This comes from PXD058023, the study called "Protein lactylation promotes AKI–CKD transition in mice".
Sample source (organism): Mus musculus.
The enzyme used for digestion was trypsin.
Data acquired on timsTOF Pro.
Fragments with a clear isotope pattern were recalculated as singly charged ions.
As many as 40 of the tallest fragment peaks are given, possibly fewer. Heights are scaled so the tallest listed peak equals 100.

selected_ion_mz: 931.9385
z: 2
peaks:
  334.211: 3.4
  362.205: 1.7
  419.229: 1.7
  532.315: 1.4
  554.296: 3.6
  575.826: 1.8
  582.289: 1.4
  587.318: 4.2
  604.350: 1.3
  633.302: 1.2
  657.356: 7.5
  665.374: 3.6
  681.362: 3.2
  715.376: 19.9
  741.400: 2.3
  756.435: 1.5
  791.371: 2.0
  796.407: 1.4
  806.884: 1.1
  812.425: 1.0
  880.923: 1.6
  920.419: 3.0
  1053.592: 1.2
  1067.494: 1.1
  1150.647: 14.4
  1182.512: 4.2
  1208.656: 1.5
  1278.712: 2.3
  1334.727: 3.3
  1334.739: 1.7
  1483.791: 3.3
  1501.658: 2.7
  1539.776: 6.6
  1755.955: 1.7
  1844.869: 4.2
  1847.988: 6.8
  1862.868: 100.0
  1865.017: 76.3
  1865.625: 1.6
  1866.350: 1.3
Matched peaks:
334.211 → a2
362.205 → b2
419.229 → b3
554.296 → a4
582.289 → b4
633.302 → y5
681.362 → b5
791.371 → y7
920.419 → y8
1067.494 → y9
1182.512 → y10
1501.658 → y13
1862.868 → precursor
ID: K(hib)FGYVDFESAEDLEK - low, 40%; other - low, 60%